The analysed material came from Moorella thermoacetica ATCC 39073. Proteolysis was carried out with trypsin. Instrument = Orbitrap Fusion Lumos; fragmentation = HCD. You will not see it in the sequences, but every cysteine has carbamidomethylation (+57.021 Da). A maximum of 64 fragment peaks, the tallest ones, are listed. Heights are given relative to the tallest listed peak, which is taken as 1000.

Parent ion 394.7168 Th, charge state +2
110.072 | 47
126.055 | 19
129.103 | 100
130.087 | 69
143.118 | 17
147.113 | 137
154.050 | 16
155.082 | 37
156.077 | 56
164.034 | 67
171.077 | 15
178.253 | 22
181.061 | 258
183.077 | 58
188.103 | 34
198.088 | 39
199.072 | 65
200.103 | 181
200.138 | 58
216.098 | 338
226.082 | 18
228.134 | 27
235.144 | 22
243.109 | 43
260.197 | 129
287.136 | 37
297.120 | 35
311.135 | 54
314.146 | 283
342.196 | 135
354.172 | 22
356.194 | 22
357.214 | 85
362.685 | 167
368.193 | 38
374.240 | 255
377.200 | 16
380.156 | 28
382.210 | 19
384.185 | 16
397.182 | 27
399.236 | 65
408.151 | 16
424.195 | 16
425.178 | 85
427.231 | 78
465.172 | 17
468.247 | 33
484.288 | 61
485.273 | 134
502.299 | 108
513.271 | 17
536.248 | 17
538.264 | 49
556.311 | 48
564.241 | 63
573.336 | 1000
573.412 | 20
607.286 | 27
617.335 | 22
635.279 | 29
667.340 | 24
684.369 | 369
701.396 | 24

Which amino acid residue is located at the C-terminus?
It is lysine (K).

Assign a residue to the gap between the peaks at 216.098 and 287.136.
The gap amounts to 71.038; the matching residue is alanine (A) at residue mass 71.037.

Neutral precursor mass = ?
787.419 Da; that is (m/z − 1.00728) times 2.

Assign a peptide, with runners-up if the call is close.
SQAQNLK (very strong, 99%)

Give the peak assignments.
{"147.11": "y1", "260.20": "y2", "374.24": "y3", "502.30": "y4", "573.34": "y5", "701.40": "y6", "216.10": "b2", "287.14": "b3", "129.10": "y1-H2O", "130.09": "y1-NH3", "357.21": "y3-NH3", "484.29": "y4-H2O", "485.27": "y4-NH3", "556.31": "y5-NH3", "684.37": "y6-NH3", "198.09": "b2-H2O", "199.07": "b2-NH3", "397.18": "b4-H2O", "188.10": "a2", "200.10": "int. QA", "200.14": "int. NL-CO", "228.13": "int. NL", "243.11": "int. QN", "314.15": "int. AQN", "356.19": "int. QNL", "427.23": "int. AQNL"}

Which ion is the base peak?
That's y5 at m/z 573.336, in other words the last 5 residues (AQNLK), charge 1+.

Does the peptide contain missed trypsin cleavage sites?
Zero.